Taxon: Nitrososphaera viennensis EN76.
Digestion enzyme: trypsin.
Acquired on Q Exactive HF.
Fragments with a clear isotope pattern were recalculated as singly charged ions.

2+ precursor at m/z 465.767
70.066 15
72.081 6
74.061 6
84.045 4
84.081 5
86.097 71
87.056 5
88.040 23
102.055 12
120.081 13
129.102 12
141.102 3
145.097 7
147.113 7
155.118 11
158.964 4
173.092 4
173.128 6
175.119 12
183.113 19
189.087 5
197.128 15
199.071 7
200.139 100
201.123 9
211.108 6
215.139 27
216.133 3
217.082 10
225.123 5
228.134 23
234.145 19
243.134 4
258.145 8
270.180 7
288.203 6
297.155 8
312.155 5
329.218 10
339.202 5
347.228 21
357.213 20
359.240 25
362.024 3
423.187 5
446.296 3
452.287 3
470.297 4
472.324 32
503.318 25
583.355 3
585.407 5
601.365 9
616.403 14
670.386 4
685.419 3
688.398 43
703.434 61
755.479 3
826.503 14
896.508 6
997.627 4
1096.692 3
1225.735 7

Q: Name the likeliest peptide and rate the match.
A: ELSELAIR
Certainty: confident

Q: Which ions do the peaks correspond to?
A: 84.045 [E-H2O immonium], 86.097 [L/I immonium], 102.055 [a1+], 175.119 [y1+], 215.139 [a2+], 225.123 [b2-H2O+], 243.134 [b2+], 288.203 [y2+], 312.155 [b3-H2O+], 359.240 [y3+], 472.324 [y4+], 583.355 [y5-H2O+], 601.365 [y5+], 670.386 [y6-H2O+], 688.398 [y6+]

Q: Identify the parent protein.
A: ABC efflux transporter, ATP-binding protein (NVIE_006460, A0A060HHQ7), residues 270 to 277.

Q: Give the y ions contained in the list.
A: y1, y2, y3, y4, y5 and y6.